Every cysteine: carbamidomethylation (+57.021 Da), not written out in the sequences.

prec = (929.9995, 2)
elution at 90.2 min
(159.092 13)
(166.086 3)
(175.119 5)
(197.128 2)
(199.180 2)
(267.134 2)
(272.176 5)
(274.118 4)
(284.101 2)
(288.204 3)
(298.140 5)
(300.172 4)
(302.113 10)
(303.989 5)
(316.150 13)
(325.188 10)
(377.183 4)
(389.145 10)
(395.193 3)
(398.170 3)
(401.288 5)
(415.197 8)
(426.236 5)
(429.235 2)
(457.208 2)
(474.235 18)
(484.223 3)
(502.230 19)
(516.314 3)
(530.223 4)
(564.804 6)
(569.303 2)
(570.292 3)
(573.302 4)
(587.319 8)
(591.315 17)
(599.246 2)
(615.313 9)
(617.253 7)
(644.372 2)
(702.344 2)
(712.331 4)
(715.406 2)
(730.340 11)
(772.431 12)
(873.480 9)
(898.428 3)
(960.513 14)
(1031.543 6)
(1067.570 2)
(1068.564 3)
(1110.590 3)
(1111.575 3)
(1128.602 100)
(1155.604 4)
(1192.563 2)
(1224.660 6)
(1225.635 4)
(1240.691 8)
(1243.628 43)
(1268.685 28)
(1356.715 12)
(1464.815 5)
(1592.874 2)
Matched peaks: y1 166.086 | a2 199.180 | y2 267.134 | y3-H2O 377.183 | y3 395.193 | b10-H2O++ 569.303 | y5-H2O 573.302 | y5 591.315 | b10 1155.604 | a11 1240.691 | b11 1268.685 | b13 1464.815 | b14 1592.874
Best hit: LLEGEENRITIPVQTF
ID confidence: moderate
Measured neutral mass: 1857.984 Da

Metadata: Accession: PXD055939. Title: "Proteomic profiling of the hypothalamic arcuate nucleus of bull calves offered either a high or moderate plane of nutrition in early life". Species: Bos taurus. Sample conditions: material: hypothalamic arcuate nucleus. Digested with trypsin. Instrument used: Q Exactive HF. Fragmentation used: HCD.